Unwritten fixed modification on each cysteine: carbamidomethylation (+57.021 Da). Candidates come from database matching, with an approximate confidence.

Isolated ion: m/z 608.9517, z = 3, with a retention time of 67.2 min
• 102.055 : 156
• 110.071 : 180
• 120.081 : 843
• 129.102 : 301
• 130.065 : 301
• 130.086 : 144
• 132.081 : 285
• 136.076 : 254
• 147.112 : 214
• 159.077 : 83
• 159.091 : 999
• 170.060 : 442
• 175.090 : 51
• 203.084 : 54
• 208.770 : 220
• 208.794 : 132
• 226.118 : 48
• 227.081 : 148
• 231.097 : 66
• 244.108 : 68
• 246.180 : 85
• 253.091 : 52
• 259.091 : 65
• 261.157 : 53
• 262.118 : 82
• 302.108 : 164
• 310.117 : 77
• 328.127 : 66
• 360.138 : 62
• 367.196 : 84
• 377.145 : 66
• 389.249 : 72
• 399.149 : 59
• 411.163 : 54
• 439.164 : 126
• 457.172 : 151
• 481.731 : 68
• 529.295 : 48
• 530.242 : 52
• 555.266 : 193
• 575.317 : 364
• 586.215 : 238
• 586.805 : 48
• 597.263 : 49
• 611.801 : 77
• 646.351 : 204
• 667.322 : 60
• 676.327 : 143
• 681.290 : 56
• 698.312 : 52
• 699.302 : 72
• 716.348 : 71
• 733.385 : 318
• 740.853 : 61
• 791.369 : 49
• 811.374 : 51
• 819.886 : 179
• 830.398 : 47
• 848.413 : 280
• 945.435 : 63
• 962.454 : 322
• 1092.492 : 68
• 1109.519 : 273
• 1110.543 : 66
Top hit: WGTEELFNDSAGENKK, confident, 99%
Mods: none
Elemental formula: C79H117N21O29
Calculated monoisotopic mass: 1823.8326 Da
Precursor error: +0.4 ppm
Intensity explained: 63%
Cleavages seen: 13 of 15
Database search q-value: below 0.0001
Measured neutral mass: 1823.833 Da
Fragment ions: 102.055 (Imm-E), 120.081 (Imm-F), 129.102 (y1-H2O), 130.086 (y1-NH3), 147.112 (y1), 159.077 (internal-GT), 159.091 (Imm-W), 231.097 (internal-TE), 244.108 (b2), 259.091 (internal-EE), 262.118 (internal-FN), 360.138 (internal-TEE), 367.196 (y7++), 377.145 (internal-FND), 389.249 (y3), 481.731 (y9++), 555.266 (y10++), 575.317 (y5), 611.801 (y11++), 646.351 (y6), 667.322 (y12-H2O++), 676.327 (y12++), 698.312 (b6-H2O), 716.348 (y7-NH3), 733.385 (y7), 740.853 (y13++), 791.369 (y14++), 811.374 (y15-NH3++), 819.886 (y15++), 830.398 (y8-H2O), 848.413 (y8), 945.435 (y9-NH3), 962.454 (y9), 1092.492 (y10-NH3), 1109.519 (y10)

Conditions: Species sampled: Arabidopsis thaliana. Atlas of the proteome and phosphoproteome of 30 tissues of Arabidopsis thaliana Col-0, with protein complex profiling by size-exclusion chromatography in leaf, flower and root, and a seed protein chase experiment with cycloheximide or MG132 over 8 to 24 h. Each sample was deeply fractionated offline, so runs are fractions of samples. Conditions of this sample: strain: Columbia-0; genotype: wild type. The sample was digested using trypsin. Instrument = Q Exactive HF; fragmentation = HCD.